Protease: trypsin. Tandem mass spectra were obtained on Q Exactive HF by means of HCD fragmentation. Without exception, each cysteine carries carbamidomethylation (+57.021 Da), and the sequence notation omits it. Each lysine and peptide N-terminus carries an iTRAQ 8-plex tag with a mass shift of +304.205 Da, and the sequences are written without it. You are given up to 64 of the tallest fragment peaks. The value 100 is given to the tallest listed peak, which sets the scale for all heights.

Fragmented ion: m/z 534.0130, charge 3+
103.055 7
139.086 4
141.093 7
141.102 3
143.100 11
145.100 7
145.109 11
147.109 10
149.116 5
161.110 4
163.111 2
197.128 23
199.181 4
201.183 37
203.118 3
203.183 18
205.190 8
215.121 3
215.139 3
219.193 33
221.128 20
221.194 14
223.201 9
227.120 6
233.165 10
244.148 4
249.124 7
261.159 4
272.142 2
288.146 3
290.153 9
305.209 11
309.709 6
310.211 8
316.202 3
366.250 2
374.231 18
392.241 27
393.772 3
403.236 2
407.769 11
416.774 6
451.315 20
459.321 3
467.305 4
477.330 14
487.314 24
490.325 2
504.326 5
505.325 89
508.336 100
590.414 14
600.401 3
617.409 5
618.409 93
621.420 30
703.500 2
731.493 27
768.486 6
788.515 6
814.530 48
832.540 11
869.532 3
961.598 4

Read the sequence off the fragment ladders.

The 3+ precursor ion, m/z 534.0130, has neutral mass 1599.017 Da.

y series from the C-terminal end, starting value H2O + H+ (19.018):
y1 451.315: +432.297 = K(+304.21)
y2 508.336: +57.021 = G
y3 621.420: +113.084 = L/I
y4 768.486: +147.066 = F
y5 869.532: +101.046 = T
The whole peptide (MH+) lies 730.49 above the last y ion, matching a stretch of undetermined residues

Here is the b series, read from the N-terminus and starting from a proton (1.007):
b1 392.241: +391.234 = S with the terminal +304.21
b2 505.325: +113.084 = L/I
b3 618.409: +113.084 = L/I
b4 731.493: +113.084 = L/I
b5 832.540: +101.047 = T

Result: SLILTFLGK, 1599.022 Da (calculated). Note that the steps do not separate L from I.

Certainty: 0.99
Fragment annotation: 197.13 (internal LT-H2O), 215.14 (internal LT), 233.17 (internal FL-CO), 261.16 (internal FL), 305.21 (tag ion), 392.24 (b1+), 451.32 (y1+), 477.33 (a2+), 487.31 (b2-H2O+), 490.33 (y2-H2O+), 505.33 (b2+), 508.34 (y2+), 590.41 (a3+), 600.40 (b3-H2O+), 618.41 (b3+), 621.42 (y3+), 703.50 (a4+), 731.49 (b4+), 768.49 (y4+), 814.53 (b5-H2O+), 832.54 (b5+), 869.53 (y5+), 961.60 (b6-H2O+)